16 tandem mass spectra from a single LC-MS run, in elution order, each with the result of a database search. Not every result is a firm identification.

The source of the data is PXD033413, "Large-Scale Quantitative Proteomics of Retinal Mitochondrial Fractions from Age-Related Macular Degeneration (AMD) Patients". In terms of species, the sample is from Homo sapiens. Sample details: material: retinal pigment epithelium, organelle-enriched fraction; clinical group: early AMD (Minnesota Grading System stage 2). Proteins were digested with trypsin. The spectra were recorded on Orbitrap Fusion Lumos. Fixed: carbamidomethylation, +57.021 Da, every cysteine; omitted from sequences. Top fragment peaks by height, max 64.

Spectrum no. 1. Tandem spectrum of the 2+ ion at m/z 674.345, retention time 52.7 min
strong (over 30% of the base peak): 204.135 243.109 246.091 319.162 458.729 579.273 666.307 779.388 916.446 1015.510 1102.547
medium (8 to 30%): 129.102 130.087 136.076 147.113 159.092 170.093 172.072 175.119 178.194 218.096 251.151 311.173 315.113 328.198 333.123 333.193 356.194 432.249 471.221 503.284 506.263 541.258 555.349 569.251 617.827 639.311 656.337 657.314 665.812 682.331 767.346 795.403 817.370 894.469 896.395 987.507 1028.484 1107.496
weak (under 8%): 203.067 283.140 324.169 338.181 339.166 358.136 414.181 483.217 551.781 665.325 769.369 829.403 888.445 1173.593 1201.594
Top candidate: unknown
Measured neutral mass: 1346.675 Da

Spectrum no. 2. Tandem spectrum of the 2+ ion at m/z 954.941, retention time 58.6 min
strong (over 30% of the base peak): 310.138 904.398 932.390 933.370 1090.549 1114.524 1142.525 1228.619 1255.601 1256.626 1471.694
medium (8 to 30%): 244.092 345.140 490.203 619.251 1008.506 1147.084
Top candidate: RSMDEANQPLLTDQYQ (confidence 90%)
Molecular formula: C79H125N23O30S
Protein: 5,6-dihydroxyindole-2-carboxylic acid oxidase (TYRP1, P17643)
Measured neutral mass: 1907.867 Da
Order not fixed by the main ion series: R1-D4, A6-Q8, P9-L10, T12-D13, Y15-Q16
Ions assigned: 932.390 b8, 1142.525 b10, 310.138 y2, 1255.601 b11, 904.398 a8, 1471.694 b13, 1114.524 a10, 244.092 internal-DQ, 345.140 internal-TDQ, 619.251 b5, 490.203 b4

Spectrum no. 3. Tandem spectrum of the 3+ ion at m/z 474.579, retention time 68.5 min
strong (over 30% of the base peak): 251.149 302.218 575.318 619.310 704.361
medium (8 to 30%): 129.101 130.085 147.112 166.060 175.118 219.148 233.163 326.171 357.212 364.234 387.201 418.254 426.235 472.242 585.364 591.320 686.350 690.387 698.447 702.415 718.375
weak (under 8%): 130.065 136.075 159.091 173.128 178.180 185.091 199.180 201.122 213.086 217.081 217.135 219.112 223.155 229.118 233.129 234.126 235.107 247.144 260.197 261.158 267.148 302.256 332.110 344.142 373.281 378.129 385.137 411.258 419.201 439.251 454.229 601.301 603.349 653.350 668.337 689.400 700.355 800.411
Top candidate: KLDDFVETGDIR[Methyl] (confidence 80%)
Measured neutral mass: 1420.715 Da
Ions assigned: 302.218 y2, 619.310 b5, 575.318 y5, 704.361 y6, 718.375 b6, 686.350 y6-H2O, 472.242 b4, 690.387 a6, 357.212 b3, 601.301 b5-H2O, 378.129 internal-DDF, 454.229 b4-H2O

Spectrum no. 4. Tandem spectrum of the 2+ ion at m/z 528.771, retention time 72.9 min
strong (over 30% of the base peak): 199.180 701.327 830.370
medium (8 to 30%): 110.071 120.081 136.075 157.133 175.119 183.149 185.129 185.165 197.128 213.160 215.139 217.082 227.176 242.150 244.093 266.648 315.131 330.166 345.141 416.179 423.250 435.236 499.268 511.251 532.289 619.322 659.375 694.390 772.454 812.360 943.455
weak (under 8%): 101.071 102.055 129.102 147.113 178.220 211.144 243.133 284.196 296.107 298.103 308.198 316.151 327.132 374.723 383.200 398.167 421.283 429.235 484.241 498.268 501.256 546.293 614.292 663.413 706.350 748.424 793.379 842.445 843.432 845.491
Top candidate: LLESDYFR[Methyl] (confidence 30%); alternatively LLESD[Methyl]YFR (confidence 30%)
Measured neutral mass: 1055.527 Da
Ions assigned, assuming the first: 830.370 y6, 199.180 a2, 701.327 y5, 943.455 y7, 499.268 y3, 330.166 internal-LES, 227.176 b2, 120.081 immonium F, 136.075 immonium Y, 812.360 y6-H2O, 102.055 immonium E, 614.292 y4

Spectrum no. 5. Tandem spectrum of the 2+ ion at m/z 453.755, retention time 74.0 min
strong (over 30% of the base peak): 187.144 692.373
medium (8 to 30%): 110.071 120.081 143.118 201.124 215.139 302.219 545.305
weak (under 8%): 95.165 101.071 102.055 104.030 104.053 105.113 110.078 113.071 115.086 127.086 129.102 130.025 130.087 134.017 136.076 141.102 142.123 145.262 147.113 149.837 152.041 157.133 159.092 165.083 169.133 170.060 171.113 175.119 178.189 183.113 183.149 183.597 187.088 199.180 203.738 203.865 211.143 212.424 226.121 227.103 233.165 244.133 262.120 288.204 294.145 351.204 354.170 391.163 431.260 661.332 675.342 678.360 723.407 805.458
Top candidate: TLFNE[Methyl]LR (confidence 85%)
Molecular formula: C41H67N11O12
Protein: Transmembrane protein 33 (TMEM33, P57088)
Measured neutral mass: 905.495 Da
Order not fixed by the main ion series: none
Ions assigned: 692.373 y5, 187.144 a2, 120.081 immonium F, 545.305 y4, 215.139 b2, 431.260 y3, 175.119 y1, 805.458 y6, 675.342 y5-NH3, 262.120 internal-FN, 288.204 y2

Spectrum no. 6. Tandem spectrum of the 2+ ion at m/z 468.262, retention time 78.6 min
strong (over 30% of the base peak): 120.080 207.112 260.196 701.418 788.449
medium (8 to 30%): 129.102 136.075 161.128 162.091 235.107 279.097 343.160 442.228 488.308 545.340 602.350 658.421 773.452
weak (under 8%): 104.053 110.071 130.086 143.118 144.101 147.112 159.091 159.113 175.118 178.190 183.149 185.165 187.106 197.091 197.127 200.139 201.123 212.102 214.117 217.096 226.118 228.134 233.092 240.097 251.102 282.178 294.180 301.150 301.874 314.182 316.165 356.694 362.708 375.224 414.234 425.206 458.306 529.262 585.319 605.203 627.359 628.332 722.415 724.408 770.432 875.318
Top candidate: unassigned
Measured neutral mass: 934.509 Da

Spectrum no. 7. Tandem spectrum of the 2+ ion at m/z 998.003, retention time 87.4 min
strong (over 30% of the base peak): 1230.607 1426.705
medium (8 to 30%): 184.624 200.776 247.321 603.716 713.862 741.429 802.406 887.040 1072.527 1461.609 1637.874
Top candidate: AESAPLPVSADDTPE[Methyl]VLNR (confidence 25%); alternatively AESAPLPVSADDTPEVLNR[Methyl] (confidence 10%)
Measured neutral mass: 1993.991 Da
Ions assigned, assuming the first: 1426.705 y13, 1230.607 y11, 741.429 y6, 713.862 y13^2, 1072.527 y9

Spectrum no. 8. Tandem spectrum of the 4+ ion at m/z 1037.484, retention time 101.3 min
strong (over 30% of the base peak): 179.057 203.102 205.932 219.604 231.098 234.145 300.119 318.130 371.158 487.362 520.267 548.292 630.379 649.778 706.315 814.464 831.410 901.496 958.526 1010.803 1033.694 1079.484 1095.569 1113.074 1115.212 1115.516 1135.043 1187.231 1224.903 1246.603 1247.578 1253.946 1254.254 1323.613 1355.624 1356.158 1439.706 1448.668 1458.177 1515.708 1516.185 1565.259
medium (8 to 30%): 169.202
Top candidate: TESASLSQSQVN[Deamidated]GFFASHLGDQTWQESQHGSPSPSVISK (confidence 65%); alternatively TESASLSQSQVNGFFASHLGDQ[Deamidated]TWQESQHGSPSPSVISK (confidence 10%); alternatively TESASLSQSQVNGFFASHLGDQTWQ[Deamidated]ESQHGSPSPSVISK (confidence 5%)
Protein: Tyrosine-protein phosphatase non-receptor type 13 (PTPN13, Q12923)
Measured neutral mass: 4145.907 Da
Ions assigned, assuming the first: 234.145 y2, 203.102 a2, 958.526 y10, 814.464 y8, 231.098 b2, 1095.569 y11, 1355.624 y25^2, 1115.212 y31^3, 300.119 b3-H2O, 371.158 b4-H2O, 1448.668 y27-H2O^2, 1439.706 y14, 630.379 y6, 548.292 y11^2, 1246.603 y23^2, 831.410 y23^3, 901.496 y9, 318.130 b3

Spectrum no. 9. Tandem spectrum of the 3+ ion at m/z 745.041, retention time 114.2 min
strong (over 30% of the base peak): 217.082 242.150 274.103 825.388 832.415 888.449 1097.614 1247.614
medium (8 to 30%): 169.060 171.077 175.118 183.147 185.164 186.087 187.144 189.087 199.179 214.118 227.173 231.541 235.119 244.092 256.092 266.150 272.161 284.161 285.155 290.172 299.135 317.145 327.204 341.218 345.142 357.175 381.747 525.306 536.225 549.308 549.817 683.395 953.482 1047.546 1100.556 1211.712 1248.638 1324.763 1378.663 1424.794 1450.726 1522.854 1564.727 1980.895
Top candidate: TDGALLVNAMFFKPHWDE[Methyl]K (confidence 90%)
Molecular formula: C104H153N25O28S
Protein: Serpin H1 (SERPINH1, P50454)
Measured neutral mass: 2232.101 Da
Order not fixed by the main ion series: T1-D2, L6-A9, P14-D17, E18-K19
Ions assigned: 825.388 y6, 274.103 b3, 242.150 internal-GAL, 217.082 b2, 1247.614 y9, 888.449 y14^2, 1378.663 y10, 272.161 y2-H2O, 290.172 y2, 953.482 y7, 1100.556 y8, 345.142 b4, 317.145 a4, 285.155 internal-VNA, 244.092 internal-DGA, 189.087 a2, 357.175 internal-DGAL, 256.092 b3-H2O, 536.225 internal-PHWD, 327.204 internal-LVN

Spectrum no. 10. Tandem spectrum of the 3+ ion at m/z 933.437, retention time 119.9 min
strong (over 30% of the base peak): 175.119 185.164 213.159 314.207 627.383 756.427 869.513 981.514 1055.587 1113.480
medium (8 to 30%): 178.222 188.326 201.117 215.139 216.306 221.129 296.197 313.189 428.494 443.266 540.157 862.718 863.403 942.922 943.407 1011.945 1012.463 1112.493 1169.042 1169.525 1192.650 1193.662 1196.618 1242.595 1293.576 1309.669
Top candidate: VLTFLDSHCECN[Deamidated]EHWLEPLLER (confidence 80%); alternatively VLTFLDSHCECNEHWLEPLLER at M+1 (confidence 10%)
Protein: Polypeptide N-acetylgalactosaminyltransferase 2 (GALNT2, Q10471)
Measured neutral mass: 2797.289 Da
Ions assigned, assuming the first: 627.383 y5, 869.513 y7, 1055.587 y8, 185.164 a2, 213.159 b2, 314.207 b3, 175.119 y1, 756.427 y6, 1293.576 y20^2, 1011.945 y15^2, 296.197 b3-H2O, 1169.525 y18^2, 862.718 y20^3, 1193.662 y9 13C, 1192.650 y9, 863.403 y13^2, 943.407 y14^2, 443.266 b4-H2O, 215.139 internal-LT

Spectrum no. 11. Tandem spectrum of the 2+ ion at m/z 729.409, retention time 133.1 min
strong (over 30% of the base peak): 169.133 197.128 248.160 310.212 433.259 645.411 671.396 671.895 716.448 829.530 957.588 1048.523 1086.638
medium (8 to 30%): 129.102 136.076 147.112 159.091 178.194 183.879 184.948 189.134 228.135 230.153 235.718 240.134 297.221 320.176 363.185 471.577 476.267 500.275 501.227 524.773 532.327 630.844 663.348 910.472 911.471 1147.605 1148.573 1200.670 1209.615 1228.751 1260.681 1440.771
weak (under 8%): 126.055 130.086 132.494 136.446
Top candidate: GSLNEQIALVLMR[Methyl] (confidence 90%)
Molecular formula: C63H112N18O19S
Protein: Acyl-CoA-binding domain-containing protein 5 (ACBD5, Q5T8D3)
Measured neutral mass: 1456.803 Da
Order not fixed by the main ion series: G1-L3
Ions assigned: 716.448 y6, 957.588 y8, 829.530 y7, 1086.638 y9, 433.259 y3, 645.411 y5, 1200.670 y10, 240.134 b3-H2O, 532.327 y4, 228.135 internal-LN, 501.227 b5, 320.176 y2, 189.134 y1, 230.153 a3

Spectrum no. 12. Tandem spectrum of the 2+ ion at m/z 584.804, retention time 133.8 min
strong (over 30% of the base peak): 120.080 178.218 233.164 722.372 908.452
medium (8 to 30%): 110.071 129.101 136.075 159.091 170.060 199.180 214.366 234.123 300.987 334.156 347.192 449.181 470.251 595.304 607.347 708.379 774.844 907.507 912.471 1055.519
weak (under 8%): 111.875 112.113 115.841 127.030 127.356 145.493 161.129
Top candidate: IFWDFLGE[Methyl]K (confidence 85%)
Molecular formula: C59H81N11O14
Protein: Testis-expressed protein 2 (TEX2, Q8IWB9)
Measured neutral mass: 1167.593 Da
Order not fixed by the main ion series: F5-L6, G7-K9
Ions assigned: 908.452 y7, 120.080 immonium F, 233.164 a2, 722.372 y6, 347.192 y3, 1055.519 y8, 607.347 y5, 159.091 immonium W, 449.181 internal-FWD, 334.156 internal-FW, 129.101 y1-H2O

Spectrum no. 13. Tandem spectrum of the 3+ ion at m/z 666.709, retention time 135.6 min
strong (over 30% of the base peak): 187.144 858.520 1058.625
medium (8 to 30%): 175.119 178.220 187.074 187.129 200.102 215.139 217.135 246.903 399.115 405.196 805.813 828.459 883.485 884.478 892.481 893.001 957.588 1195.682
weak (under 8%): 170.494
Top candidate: TLQALEFHTVPFQLLAR[Methyl] (confidence 25%)
Measured neutral mass: 1997.105 Da
Ions assigned: 187.144 a2, 858.520 y7, 1058.625 y9, 215.139 b2, 883.485 y15-H2O^2, 957.588 y8, 828.459 y14^2, 1195.682 y10, 892.481 y15^2, 187.129 y3^2, 200.102 internal-QA

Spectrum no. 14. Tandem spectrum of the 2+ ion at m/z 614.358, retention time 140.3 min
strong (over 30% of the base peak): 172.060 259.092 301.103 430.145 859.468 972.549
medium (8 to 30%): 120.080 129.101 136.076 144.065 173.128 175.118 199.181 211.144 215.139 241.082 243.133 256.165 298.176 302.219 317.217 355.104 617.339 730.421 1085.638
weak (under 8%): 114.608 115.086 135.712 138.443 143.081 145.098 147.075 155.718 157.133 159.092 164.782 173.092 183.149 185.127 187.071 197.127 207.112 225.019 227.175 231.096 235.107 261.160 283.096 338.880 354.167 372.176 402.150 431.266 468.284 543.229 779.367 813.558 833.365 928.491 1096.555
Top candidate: AALLELWE[Methyl]LR (confidence 50%); alternatively AALLELWELR[Methyl] (confidence 30%)
Measured neutral mass: 1226.701 Da
Ions assigned, assuming the first: 859.468 y6, 972.549 y7, 730.421 y5, 256.165 b3, 617.339 y4, 175.118 y1, 1085.638 y8, 159.092 immonium W, 143.081 b2, 431.266 y3, 115.086 a2

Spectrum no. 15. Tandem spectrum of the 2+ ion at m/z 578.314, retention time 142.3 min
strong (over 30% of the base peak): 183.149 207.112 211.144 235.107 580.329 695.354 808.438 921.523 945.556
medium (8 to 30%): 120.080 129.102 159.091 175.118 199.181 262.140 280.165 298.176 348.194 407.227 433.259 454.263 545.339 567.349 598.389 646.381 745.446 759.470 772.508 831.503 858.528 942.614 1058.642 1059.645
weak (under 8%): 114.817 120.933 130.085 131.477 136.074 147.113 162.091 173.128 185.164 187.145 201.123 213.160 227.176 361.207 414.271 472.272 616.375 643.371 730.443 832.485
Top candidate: SFILDFMLR[Methyl] (confidence 85%)
Molecular formula: C55H86N12O13S
Measured neutral mass: 1154.613 Da
Order not fixed by the main ion series: S1-F2, M7-R9
Ions assigned: 207.112 a2, 808.438 y6, 695.354 y5, 921.523 y7, 235.107 b2, 580.329 y4, 120.080 immonium F, 348.194 b3, 199.181 internal-IL-CO, 433.259 y3, 227.176 internal-IL

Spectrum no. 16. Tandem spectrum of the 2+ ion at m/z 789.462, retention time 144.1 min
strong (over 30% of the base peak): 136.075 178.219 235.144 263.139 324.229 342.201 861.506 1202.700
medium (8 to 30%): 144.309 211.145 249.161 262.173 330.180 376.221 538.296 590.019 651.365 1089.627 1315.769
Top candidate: YVILDIPLLFE[Methyl]TK (confidence 60%); alternatively YVILDIPLLFETK[Methyl] (confidence 10%)
Measured neutral mass: 1576.909 Da
Ions assigned, assuming the first: 235.144 a2, 861.506 y7, 263.139 b2, 136.075 immonium Y, 1202.700 y10, 342.201 internal-ILD, 324.229 internal-IPL, 1089.627 y9, 1315.769 y11, 211.145 internal-IP, 376.221 b3, 651.365 y5, 538.296 y4